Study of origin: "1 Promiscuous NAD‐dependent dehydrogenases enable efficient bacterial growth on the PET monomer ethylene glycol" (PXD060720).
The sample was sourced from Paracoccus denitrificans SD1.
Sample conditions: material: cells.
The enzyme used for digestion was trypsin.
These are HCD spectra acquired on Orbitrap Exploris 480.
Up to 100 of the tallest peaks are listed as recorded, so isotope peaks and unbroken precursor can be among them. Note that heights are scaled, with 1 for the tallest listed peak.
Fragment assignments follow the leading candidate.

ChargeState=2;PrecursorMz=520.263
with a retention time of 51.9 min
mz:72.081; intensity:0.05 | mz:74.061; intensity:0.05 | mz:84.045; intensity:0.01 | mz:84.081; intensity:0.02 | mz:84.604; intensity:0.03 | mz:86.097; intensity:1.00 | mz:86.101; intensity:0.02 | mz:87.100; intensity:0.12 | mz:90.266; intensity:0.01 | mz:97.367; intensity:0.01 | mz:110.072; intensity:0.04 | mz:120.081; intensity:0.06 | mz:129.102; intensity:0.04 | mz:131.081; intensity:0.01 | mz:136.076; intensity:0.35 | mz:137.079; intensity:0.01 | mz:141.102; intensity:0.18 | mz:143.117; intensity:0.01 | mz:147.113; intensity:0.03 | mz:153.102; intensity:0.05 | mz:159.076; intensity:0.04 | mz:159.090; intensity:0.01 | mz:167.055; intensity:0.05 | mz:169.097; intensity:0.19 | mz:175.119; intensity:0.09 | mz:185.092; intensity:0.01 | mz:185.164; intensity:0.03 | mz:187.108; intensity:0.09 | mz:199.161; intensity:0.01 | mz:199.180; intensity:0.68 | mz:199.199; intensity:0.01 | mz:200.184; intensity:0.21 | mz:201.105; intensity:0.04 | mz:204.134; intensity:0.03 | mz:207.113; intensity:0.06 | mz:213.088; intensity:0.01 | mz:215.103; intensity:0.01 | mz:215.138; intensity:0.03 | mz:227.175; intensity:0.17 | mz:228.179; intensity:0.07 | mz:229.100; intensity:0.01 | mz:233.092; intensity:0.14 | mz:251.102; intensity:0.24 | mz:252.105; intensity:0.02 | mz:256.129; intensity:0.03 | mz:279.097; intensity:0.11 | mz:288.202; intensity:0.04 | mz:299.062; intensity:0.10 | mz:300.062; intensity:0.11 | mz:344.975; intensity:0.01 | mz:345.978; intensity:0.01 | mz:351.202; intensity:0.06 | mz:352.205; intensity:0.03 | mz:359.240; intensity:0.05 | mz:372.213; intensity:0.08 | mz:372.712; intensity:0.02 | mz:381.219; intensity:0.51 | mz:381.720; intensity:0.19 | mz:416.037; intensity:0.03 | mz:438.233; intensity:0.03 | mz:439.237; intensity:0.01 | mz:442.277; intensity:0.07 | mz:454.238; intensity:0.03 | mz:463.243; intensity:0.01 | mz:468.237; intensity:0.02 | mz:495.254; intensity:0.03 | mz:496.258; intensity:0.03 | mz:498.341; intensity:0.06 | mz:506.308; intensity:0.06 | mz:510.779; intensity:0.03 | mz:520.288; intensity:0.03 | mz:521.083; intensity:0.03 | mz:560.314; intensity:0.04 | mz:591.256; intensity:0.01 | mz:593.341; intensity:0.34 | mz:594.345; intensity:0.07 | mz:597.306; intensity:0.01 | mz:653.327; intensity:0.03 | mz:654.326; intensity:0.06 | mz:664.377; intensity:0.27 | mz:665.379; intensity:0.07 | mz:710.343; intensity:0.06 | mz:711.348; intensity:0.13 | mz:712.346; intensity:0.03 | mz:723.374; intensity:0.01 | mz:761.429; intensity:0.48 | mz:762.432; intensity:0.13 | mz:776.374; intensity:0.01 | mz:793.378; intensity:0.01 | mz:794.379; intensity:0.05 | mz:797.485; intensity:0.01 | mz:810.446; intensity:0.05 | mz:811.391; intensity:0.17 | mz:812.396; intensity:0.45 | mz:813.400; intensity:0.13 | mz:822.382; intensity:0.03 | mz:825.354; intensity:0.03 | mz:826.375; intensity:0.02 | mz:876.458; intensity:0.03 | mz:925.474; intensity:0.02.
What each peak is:
86.10  imm(L/I)
87.10  imm(L/I) isotope
120.08  imm(F)
131.08  internal AS-CO
136.08  imm(Y)
137.08  imm(Y) isotope
141.10  internal PA-CO
159.08  internal AS
169.10  internal PA
175.12  y(1)
185.09  internal DP-CO
213.09  internal DP
251.10  a(2)
252.11  a(2) isotope
256.13  internal PAS
279.10  b(2)
288.20  y(2)
359.24  y(3)
372.21  y(7)-H2O 2+
372.71  y(7)-H2O 2+ isotope
381.22  y(7) 2+
381.72  y(7) 2+ isotope
506.31  y(4)
593.34  y(5)
594.35  y(5) isotope
664.38  y(6)
665.38  y(6) isotope
761.43  y(7)
762.43  y(7) isotope
876.46  y(8)
Suggested sequence: YDPASFALR (prob. 99%)
Monoisotopic mass: 1038.5134 Da
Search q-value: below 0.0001
Source protein: Tartronate semialdehyde reductase (Pden_3216, A1B703)
Position in protein: 228-236
Precursor neutral mass: 1038.511 Da
Residues the ladder does not order: none